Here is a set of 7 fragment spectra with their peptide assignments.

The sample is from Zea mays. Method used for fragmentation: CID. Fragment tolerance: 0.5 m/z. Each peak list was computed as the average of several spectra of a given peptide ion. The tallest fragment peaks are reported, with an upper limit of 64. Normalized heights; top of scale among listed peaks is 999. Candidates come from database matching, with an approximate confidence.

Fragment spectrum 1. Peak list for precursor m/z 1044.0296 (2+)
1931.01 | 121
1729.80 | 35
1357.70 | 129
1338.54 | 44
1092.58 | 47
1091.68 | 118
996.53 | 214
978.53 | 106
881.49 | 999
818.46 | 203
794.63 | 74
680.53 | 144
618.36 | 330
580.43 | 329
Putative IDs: {"[+229.1629]-SDWLSC[+57.0215]LDSDVGFK[+229.1629]": "99%"}
Explained intensity: 84%; Residues the ladder does not order: S1-W3, L4-S5, D10-V11, G12-K14
Ion assignments: 881.49 = y6, 618.36 = b3, 580.43 = y3, 996.53 = y7, 818.46 = b5, 1091.68 = b7 or y8-H2O, 978.53 = b6, 794.63 = y5, 1338.54 = y10-H2O

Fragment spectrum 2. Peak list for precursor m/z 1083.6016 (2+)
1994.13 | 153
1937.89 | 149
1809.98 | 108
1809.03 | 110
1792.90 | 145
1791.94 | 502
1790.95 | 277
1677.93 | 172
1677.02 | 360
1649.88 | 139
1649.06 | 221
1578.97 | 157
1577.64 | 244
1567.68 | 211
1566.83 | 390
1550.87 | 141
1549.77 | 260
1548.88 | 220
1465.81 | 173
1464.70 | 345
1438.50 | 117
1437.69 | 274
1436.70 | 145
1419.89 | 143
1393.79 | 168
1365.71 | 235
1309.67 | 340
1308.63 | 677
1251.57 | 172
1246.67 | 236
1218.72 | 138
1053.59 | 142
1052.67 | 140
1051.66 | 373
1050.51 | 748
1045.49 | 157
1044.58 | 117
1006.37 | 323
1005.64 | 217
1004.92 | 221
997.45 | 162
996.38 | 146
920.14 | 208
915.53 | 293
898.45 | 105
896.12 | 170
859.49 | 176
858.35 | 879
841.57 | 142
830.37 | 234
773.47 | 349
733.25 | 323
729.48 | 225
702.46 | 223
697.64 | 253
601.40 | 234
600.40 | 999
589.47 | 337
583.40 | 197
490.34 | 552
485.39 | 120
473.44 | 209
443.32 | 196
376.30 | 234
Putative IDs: {"[+229.1629]-VRDEEGYPAFALVNK[+229.1629]": "99%"}
Explained intensity: 67%; Residues the ladder does not order: V1-R2, Y7-A9
Ion assignments: 600.40 = b3, 858.35 = b5, 1308.63 = y10, 490.34 = y2, 1566.83 = y12, 1677.02 = b13, 773.47 = y5, 1464.70 = b11, 1309.67 = y10 iso1, 589.47 = y3, 733.25 = b11 2+, 915.53 = b6, 1790.95 = b14, 1437.69 = y11, 1549.77 = y12-NH3 or a12, 697.64 = b10 2+, 1577.64 = b12, 1246.67 = b9, 1365.71 = a10, 376.30 = y1, 601.40 = b3 iso1, 729.48 = b4, 702.46 = y4, 1548.88 = y12-H2O, 1567.68 = y12 iso1, 473.44 = y2-NH3, 583.40 = b3-NH3, 859.49 = b5 iso1, 1465.81 = b11 iso1, 1251.57 = y9, 1677.93 = b13 iso1, 896.12 = b14 2+, 1393.79 = b10, 1419.89 = y11-H2O, 841.57 = b5-NH3 or y13 2+, 485.39 = b2, 1438.50 = y11 iso1, 898.45 = b6-NH3

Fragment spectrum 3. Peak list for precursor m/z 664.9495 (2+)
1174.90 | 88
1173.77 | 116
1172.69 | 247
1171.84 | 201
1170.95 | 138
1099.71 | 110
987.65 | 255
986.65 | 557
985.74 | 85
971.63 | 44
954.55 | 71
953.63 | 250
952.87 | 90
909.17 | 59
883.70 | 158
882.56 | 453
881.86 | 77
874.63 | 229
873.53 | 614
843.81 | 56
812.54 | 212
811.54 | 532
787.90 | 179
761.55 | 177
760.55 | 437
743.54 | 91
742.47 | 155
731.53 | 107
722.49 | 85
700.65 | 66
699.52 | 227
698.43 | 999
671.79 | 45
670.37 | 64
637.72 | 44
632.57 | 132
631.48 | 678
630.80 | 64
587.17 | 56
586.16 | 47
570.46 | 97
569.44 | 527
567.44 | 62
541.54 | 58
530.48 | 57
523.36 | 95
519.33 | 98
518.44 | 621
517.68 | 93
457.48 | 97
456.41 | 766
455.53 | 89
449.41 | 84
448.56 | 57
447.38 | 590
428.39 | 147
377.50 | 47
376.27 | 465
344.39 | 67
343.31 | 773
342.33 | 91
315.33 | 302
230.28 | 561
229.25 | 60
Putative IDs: {"[+229.1629]-IILELAAK[+229.1629]": "99%"}
Explained intensity: 76%; Residues the ladder does not order: none
Ion assignments: 698.43 = b4, 343.31 = b1, 456.41 = b2, 631.48 = y4, 518.44 = y3, 873.53 = y6, 447.38 = y2, 986.65 = y7, 811.54 = b5, 569.44 = b3, 376.27 = y1, 882.56 = b6, 760.55 = y5, 315.33 = a1, 987.65 = y7 iso1, 953.63 = b7, 874.63 = y6 iso1, 699.52 = b4 iso1, 812.54 = b5 iso1, 761.55 = y5 iso1, 883.70 = b6 iso1, 742.47 = y5-H2O, 428.39 = a2, 632.57 = y4 iso1, 519.33 = y3 iso1, 457.48 = b2 iso1, 570.46 = b3 iso1, 743.54 = y5-H2O iso1, 954.55 = b7 iso1, 541.54 = a3, 448.56 = y2 iso1

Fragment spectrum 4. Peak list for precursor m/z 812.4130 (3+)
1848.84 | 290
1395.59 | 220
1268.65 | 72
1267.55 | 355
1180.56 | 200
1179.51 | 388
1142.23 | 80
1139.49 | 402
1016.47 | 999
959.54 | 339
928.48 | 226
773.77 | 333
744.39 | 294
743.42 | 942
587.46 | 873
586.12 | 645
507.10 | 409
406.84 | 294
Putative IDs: {"[+229.1629]-K[+229.1629]PQVEESYGSEYGSGFGR": "90%"}
Explained intensity: 69%; Residues the ladder does not order: P2-Q3, V4-E5, E6-S7, S10-E11, G13-R18
Ion assignments: 1016.47 = y10, 743.42 = y7, 587.46 = b1, 1179.51 = y11, 959.54 = y9, 406.84 = b3 2+, 744.39 = y7 iso1, 1848.84 = y17, 928.48 = b12 2+, 1395.59 = y13, 1180.56 = y11 iso1

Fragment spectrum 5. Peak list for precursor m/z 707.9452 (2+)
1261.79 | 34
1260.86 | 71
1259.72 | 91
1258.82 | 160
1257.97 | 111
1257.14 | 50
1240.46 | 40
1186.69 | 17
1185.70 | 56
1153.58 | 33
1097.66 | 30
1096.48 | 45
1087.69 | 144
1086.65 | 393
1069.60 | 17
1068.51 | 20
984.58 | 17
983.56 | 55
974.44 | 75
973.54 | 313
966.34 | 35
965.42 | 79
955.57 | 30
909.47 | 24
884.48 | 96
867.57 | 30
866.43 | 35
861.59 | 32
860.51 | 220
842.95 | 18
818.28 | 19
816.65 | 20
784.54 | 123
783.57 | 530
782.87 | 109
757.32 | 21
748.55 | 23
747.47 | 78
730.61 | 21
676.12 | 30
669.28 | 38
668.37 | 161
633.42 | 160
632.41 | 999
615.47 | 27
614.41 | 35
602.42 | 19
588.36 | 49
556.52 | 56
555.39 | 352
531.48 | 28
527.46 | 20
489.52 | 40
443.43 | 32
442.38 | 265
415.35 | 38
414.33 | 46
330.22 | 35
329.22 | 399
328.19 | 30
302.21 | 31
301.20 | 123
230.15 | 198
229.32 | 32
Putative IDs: {"[+229.1629]-VIIIDTVLGSR": "99%"}
Explained intensity: 73%; Residues the ladder does not order: L8-R11
Ion assignments: 632.41 = y6, 783.57 = b5, 329.22 = b1, 1086.65 = y10, 555.39 = b3, 973.54 = y9, 442.38 = b2, 860.51 = y8, 668.37 = b4, 633.42 = y6 iso1, 1087.69 = y10 iso1, 301.20 = a1 or y3-H2O, 784.54 = b5 iso1, 884.48 = b6, 747.47 = y7, 974.44 = y9 iso1, 556.52 = b3 iso1, 983.56 = b7, 669.28 = b4 iso1, 614.41 = y6-H2O, 861.59 = y8 iso1, 443.43 = b2 iso1, 955.57 = y9-H2O, 748.55 = y7 iso1, 527.46 = a3, 984.58 = b7 iso1

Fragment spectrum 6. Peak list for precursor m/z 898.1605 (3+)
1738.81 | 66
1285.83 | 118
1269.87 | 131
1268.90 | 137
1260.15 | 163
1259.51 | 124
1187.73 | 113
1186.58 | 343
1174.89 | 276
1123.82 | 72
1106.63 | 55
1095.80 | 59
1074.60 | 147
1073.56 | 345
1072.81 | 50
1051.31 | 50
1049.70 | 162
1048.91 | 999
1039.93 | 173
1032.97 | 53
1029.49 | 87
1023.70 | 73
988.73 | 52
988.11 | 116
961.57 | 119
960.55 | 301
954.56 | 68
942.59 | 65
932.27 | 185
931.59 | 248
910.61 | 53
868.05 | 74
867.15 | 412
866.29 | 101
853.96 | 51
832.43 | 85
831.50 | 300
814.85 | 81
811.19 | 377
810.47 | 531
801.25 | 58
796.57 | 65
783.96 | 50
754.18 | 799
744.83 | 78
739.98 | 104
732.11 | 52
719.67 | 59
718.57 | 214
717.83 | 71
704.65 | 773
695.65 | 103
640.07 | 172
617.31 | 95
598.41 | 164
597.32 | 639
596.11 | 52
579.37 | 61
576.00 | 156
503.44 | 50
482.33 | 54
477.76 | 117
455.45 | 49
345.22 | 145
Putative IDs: {"[+229.1629]-DHDK[+229.1629]PVQEVLIELTNGGVDR": "99%"}
Explained intensity: 75%; Residues the ladder does not order: P5-V6, G16-D19
Ion assignments: 1048.91 = y17 2+, 754.18 = b9 2+, 704.65 = b8 2+, 597.32 = b3, 810.47 = b10 2+, 867.15 = b11 2+, 1073.56 = y10, 1186.58 = y11, 960.55 = y9, 831.50 = y8, 1174.89 = y19 2+, 931.59 = b12 2+, 718.57 = y7, 640.07 = b7 2+, 598.41 = b3 iso1, 1260.15 = b19 2+, 576.00 = b6 2+, 1074.60 = y10 iso1, 345.22 = b1, 961.57 = y9 iso1, 1285.83 = y12, 477.76 = b4 2+, 988.11 = b13 2+, 1187.73 = y11 iso1, 617.31 = y6, 832.43 = y8 iso1, 1023.70 = a5, 954.56 = b4, 942.59 = y9-H2O, 579.37 = b3-H2O, 719.67 = y7 iso1, 1095.80 = b15 2+, 482.33 = b2, 503.44 = y5

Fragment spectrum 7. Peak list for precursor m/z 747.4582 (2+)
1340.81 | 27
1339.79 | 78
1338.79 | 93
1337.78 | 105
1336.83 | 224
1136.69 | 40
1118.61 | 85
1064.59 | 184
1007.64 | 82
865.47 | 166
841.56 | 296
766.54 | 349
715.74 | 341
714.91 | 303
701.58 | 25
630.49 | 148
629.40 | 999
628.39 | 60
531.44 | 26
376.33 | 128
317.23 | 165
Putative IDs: {"[+229.1629]-SLGAAVIYNK[+229.1629]": "99%"}
Explained intensity: 66%; Residues the ladder does not order: Y8-N9
Ion assignments: 629.40 = b5, 766.54 = y4, 841.56 = b7, 1064.59 = y8, 865.47 = y5, 317.23 = b1, 630.49 = b5 iso1, 376.33 = y1, 1118.61 = b9, 1007.64 = y7